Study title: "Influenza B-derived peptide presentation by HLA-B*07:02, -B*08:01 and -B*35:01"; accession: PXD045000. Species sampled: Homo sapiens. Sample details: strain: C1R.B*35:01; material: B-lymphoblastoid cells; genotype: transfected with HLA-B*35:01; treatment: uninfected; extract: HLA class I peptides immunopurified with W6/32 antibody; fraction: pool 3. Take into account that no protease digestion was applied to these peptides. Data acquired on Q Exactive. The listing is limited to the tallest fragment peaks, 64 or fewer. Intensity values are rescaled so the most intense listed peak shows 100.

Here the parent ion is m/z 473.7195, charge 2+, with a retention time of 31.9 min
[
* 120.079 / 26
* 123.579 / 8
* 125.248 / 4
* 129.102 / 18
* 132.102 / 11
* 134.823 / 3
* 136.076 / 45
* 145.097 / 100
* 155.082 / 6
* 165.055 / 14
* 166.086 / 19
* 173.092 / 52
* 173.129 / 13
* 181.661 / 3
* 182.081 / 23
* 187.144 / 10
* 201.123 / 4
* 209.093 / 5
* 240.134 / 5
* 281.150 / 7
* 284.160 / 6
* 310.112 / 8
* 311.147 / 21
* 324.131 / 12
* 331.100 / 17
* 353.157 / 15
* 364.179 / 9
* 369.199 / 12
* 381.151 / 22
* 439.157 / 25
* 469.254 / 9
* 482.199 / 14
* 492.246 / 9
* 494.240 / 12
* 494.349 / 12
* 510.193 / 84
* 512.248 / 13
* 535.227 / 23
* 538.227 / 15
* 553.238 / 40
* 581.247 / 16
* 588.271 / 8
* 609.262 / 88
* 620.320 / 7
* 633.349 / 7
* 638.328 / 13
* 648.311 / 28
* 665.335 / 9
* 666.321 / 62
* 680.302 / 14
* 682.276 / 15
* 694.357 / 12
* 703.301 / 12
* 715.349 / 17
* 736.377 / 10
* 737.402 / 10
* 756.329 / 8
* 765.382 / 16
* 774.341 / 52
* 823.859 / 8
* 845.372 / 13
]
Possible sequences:
  TAADGHEVF	99%
Chemical formula: C41H59N11O15
Calculated mass: 945.4192 Da
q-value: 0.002
Taxon: Homo sapiens
Ions assigned: {"a2+": 145.097, "y7+": 774.341, "b2+": 173.092, "b6+": 553.238, "F immonium": 120.079, "DGHE internal": 439.157, "b6-H2O+": 535.227, "ADGH internal": 381.151, "y1+": 166.086, "b7+": 682.276, "y8+": 845.372, "y6+": 703.301, "GHE internal": 324.131, "y5+": 588.271, "DGH internal": 310.112, "y7-H2O+": 756.329, "b2-H2O+": 155.082}